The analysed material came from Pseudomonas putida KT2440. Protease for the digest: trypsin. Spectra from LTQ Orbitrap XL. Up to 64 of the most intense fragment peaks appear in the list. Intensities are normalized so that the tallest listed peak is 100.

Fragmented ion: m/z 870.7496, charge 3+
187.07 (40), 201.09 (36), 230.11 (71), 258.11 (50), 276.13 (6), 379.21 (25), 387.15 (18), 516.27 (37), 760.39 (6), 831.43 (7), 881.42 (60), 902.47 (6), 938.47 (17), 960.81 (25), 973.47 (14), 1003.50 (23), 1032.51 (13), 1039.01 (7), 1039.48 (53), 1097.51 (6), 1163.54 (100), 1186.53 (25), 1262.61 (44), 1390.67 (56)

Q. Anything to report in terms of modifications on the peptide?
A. Modified: yes (carbamidomethylation on C16).

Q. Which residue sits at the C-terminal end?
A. Arginine [R].

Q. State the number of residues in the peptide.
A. The peptide is 25 residues long.

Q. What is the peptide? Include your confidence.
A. DAAEFMALGSGAVQVC(+57.02)TAAMLHGFR [confident, 99%]

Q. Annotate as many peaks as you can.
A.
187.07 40 b2+
201.09 36 internal AE
230.11 71 a3+
258.11 50 b3+
276.13 6 ?
379.21 25 y3+
387.15 18 b4+
516.27 37 y4+
760.39 6 y6+
831.43 7 y7+
881.42 60 y17++
902.47 6 y8+
938.47 17 ?
960.81 25 ?
973.47 14 ?
1003.50 23 y9+
1032.51 13 ?
1039.01 7 y20++
1039.48 53 ?
1097.51 6 ?
1163.54 100 y10+
1186.53 25 ?
1262.61 44 y11+
1390.67 56 y12+

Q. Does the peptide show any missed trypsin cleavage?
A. There are none.

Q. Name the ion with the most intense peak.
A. For m/z 1163.54, the assignment is y10+: the last 10 residues (CTAAMLHGFR), charge 1+.

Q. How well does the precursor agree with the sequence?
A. That is an error of +3.1 ppm, since the calculated m/z is 870.7469.